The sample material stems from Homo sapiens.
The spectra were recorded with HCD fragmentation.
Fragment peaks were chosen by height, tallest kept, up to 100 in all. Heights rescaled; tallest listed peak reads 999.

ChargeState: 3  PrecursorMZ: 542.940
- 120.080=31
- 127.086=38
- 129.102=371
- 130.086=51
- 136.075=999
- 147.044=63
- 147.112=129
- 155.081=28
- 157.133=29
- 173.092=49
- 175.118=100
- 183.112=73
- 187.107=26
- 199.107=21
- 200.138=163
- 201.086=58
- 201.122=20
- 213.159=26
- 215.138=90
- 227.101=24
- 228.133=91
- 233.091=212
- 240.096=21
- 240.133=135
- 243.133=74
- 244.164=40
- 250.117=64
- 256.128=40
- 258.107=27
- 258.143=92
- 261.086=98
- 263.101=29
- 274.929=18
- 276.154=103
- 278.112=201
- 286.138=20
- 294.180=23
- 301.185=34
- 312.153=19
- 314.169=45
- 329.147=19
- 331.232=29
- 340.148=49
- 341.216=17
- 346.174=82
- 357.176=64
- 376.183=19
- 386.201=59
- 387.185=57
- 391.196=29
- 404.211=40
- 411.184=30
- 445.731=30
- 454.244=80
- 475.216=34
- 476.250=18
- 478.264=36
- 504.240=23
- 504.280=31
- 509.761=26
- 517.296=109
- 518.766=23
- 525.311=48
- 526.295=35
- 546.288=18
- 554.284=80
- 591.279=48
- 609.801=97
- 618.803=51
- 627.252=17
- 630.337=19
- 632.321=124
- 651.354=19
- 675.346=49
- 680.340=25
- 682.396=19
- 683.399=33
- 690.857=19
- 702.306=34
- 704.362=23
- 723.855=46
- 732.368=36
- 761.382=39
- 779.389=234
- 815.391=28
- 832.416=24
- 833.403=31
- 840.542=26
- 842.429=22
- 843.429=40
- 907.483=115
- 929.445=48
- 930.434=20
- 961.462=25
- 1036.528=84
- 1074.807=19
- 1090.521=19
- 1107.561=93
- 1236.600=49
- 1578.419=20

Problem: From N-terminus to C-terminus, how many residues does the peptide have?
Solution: 13 residues.

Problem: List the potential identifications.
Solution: YNLEAEKFDLQEK (very high)

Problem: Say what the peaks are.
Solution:
147.11: y1
276.15: y2
404.21: y3
517.30: y4
632.32: y5
779.39: y6
907.48: y7
454.24: y7++
1036.53: y8
518.77: y8++
1107.56: y9
554.28: y9++
1236.60: y10
618.80: y10++
675.35: y11++
732.37: y12++
278.11: b2
391.20: b3
591.28: b5
129.10: y1-H2O
130.09: y1-NH3
258.14: y2-H2O
386.20: y3-H2O
387.19: y3-NH3
761.38: y6-H2O
445.73: y7-NH3++
509.76: y8-H2O++
609.80: y10-H2O++
723.86: y12-NH3++
261.09: b2-NH3
702.31: b6-H2O
250.12: a2
173.09: internal-EA-CO
200.14: internal-NL-CO
201.09: internal-EA
215.14: internal-LE-CO
228.13: internal-NL
240.10: internal-QE-H2O
243.13: internal-LE
258.11: internal-QE
263.10: internal-FD
314.17: internal-LEA
357.18: internal-NLE
376.18: internal-FDL
476.25: internal-AEKF
504.24: internal-FDLQ
504.28: internal-KFDL
120.08: immonium F
136.08: immonium Y